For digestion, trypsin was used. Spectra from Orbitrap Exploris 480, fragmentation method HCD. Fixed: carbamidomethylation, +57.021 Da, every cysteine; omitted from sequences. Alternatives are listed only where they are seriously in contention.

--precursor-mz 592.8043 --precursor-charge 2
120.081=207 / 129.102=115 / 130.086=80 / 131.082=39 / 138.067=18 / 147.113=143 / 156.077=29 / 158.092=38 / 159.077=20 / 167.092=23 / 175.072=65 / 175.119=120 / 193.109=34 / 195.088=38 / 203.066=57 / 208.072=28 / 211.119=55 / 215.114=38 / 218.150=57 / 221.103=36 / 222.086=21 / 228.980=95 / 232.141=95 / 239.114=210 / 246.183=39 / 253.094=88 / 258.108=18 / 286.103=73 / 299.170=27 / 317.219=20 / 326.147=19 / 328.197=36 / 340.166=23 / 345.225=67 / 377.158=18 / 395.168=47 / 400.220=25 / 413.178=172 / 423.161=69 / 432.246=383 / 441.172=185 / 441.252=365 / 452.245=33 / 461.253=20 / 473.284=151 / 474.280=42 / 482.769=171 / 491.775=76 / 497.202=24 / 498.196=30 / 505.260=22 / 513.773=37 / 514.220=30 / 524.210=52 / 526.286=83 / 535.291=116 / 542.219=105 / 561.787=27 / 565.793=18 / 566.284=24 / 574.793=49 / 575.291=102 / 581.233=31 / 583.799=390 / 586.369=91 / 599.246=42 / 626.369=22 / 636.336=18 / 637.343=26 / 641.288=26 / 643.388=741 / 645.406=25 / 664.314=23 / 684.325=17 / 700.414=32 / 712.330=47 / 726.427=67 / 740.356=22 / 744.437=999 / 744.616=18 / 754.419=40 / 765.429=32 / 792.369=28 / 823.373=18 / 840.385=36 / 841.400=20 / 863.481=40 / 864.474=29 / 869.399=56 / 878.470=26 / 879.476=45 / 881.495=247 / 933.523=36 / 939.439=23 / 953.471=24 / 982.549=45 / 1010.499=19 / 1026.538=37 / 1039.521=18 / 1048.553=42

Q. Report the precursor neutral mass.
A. 1183.594 Da; that is (m/z − 1.00728) times 2.

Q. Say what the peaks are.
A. y1 = 175.119; y2 = 232.141; y3 = 345.225; y4 = 473.284; y5 = 586.369; y6 = 643.388; y7 = 744.437; y8 = 881.495; y8++ = 441.252; y9 = 982.549; y9++ = 491.775; y10++ = 535.291; b2 = 203.066; b4 = 441.172; b5 = 542.219; b6 = 599.246; b7 = 712.330; b8 = 840.385; b9 = 953.471; b10 = 1010.499; y1-NH3 = 158.092; y2-NH3 = 215.114; y3-NH3 = 328.197; y6-NH3 = 626.369; y7-H2O = 726.427; y8-H2O = 863.481; y8-NH3 = 864.474; y8-H2O++ = 432.246; y9-H2O++ = 482.769; y10-H2O++ = 526.286; b3-H2O = 286.103; b4-H2O = 423.161; b5-H2O = 524.210; b6-H2O = 581.233; a2 = 175.072; a4 = 413.178; precursor-H2O++ = 583.799; int. TG-CO = 131.082; int. TG = 159.077; int. TH-CO = 211.119; int. TH-H2O = 221.103; int. TH = 239.114; int. GIQ = 299.170; int. STH = 326.147; int. TGIQ = 400.220

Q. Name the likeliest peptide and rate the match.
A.
1) DSTHTGIQLGR, 0.99

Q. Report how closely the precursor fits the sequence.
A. The calculated value is m/z 592.8046, and the resulting error is -0.4 ppm.